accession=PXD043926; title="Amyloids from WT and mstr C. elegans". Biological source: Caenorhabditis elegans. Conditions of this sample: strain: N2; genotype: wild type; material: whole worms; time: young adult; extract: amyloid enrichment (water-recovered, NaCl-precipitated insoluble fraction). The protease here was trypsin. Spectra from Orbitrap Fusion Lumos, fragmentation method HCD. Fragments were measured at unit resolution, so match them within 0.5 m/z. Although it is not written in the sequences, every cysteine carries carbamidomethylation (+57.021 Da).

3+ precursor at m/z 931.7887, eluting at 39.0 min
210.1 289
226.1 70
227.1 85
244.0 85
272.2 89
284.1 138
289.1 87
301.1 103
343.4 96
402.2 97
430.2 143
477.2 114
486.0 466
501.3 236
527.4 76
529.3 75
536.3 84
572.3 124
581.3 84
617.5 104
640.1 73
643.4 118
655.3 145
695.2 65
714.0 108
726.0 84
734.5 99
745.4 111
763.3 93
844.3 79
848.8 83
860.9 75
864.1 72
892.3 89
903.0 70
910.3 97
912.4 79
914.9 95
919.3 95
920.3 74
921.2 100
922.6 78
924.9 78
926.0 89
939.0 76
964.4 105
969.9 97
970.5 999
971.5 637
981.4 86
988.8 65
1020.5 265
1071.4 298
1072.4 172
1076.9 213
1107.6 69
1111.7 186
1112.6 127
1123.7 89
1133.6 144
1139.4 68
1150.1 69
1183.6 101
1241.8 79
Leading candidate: DANEVCKFFGTGPEGLTPQQVETLR
Estimated confidence: confident
Modified residues: only the fixed ones
Monoisotopic mass: 2792.3439 Da
Mass error: +0.1 ppm
Intensity explained: 46%
Cleavages seen: 10 of 24
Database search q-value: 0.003
Source protein: Calcium-transporting ATPase (sca-1, G5EEK8)
Protein positions: 8-32
Protein's organism: Caenorhabditis elegans
Precursor neutral mass: 2792.344 Da
Order not fixed by the main ion series: D1-N3, C6-F8, F9-T11, P13-E14, G15-L16, P18-Q19, Q20-R25
Fragment annotation: b3-NH3 at 284.1, b3 at 301.1, a4 at 402.2, b4 at 430.2, y8++ at 486.0, b5 at 529.3, y9++ at 536.3, y13++ at 734.5, y6 at 745.4, y14++ at 763.3, b17++ at 912.4, parent-H2O+++ at 926.0, b8 at 964.4, y8 at 970.5, y8 isotope at 971.5, y9 at 1071.4, y9 isotope at 1072.4, y20++ at 1133.6, y11 at 1241.8